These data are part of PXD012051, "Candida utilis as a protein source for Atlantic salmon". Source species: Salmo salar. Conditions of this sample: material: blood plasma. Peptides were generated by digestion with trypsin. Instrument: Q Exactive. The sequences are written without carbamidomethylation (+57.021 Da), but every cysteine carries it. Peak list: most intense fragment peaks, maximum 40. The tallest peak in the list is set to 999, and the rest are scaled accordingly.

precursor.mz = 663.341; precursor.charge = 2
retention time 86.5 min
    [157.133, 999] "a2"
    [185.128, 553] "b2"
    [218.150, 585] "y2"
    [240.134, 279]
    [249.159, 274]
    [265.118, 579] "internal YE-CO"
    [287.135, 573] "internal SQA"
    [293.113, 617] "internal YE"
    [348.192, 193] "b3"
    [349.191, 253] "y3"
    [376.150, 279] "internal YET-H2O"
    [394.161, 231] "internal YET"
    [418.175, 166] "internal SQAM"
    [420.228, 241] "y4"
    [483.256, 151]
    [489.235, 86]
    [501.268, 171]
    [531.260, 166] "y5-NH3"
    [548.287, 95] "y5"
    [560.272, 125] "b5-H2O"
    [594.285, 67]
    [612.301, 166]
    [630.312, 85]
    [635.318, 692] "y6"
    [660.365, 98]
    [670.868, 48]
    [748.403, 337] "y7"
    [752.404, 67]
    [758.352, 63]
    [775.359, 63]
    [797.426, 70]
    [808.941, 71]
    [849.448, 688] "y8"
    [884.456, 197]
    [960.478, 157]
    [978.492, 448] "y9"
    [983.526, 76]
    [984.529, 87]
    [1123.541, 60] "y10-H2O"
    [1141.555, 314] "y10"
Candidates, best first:
1) ALYETISQAMKA, probability 99%
Modifications: none; Monoisotopic mass: 1324.6697 Da; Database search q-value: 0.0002